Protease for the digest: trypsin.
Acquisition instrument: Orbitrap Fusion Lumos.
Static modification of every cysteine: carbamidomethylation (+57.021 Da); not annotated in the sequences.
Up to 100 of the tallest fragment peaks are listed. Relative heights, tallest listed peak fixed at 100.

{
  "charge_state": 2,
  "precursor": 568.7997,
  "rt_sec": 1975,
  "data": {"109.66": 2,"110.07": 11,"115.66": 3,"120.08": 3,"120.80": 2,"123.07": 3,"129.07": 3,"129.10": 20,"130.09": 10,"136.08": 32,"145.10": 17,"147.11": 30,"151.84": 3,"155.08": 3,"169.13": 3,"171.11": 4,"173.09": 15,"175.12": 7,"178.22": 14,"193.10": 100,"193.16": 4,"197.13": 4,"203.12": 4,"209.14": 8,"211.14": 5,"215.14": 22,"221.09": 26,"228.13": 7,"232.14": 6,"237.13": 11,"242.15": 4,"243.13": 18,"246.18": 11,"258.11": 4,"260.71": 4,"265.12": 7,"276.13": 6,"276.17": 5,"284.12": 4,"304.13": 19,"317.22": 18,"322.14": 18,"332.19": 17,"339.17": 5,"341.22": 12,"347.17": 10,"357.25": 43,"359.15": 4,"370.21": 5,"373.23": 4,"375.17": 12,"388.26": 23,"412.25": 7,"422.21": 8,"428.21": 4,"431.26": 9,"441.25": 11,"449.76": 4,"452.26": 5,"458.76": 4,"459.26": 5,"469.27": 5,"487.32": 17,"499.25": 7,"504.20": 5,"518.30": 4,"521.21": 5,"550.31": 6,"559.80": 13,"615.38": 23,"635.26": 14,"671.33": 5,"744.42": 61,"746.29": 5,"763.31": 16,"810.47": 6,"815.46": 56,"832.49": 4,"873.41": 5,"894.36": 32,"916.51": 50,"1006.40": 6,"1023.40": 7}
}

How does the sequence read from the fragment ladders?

The precursor sits at m/z 568.7997 with charge 2+, so the neutral mass is 1135.585 Da.

y fragments, read from the C-terminus, starting with one water and one proton (19.018):
y1 147.11: +128.09 = K
y2 246.18: +99.07 = V
y3 317.22: +71.04 = A
y4 388.26: +71.04 = A
y5 487.32: +99.06 = V
y6 615.38: +128.06 = Q
y7 744.42: +129.04 = E
y8 815.46: +71.04 = A
y9 916.51: +101.05 = T
Remainder from the last y ion to MH+: 220.08 = a gap (could be G + Y, in either order)

We read the b series from the N-terminus, starting from a proton (1.007):
b2 221.09: +220.08 = a gap (could be G + Y, in either order)
b3 322.14: +101.05 = T

So far the sequence reads {220.08}TAEQVAAVK, with masses in place of the unread parts.

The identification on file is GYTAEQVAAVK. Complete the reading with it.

220.08 = GY (calculated 220.085)
The peptide's calculated mass is 1135.587 Da.

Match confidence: 99%
Labelled peaks:
| m/z | ion |
|---|---|
| 129.10 | y1-H2O |
| 130.09 | y1-NH3 |
| 136.08 | imm. Y |
| 145.10 | internal TA-CO |
| 147.11 | y1 |
| 155.08 | internal TA-H2O |
| 171.11 | internal VA |
| 173.09 | internal TA |
| 193.10 | a2 |
| 221.09 | b2 |
| 228.13 | internal QV |
| 242.15 | internal VAA |
| 246.18 | y2 |
| 258.11 | internal EQ |
| 265.12 | internal YT |
| 304.13 | b3-H2O |
| 317.22 | y3 |
| 322.14 | b3 |
| 341.22 | internal VAAV |
| 370.21 | internal QVAA |
| 375.17 | b4-H2O |
| 388.26 | y4 |
| 428.21 | internal AEQV |
| 449.76 | y9-H2O(2+) |
| 458.76 | y9(2+) |
| 487.32 | y5 |
| 559.80 | precursor-H2O(2+) |
| 615.38 | y6 |
| 744.42 | y7 |
| 815.46 | y8 |
| 873.41 | b9-H2O |
| 916.51 | y9 |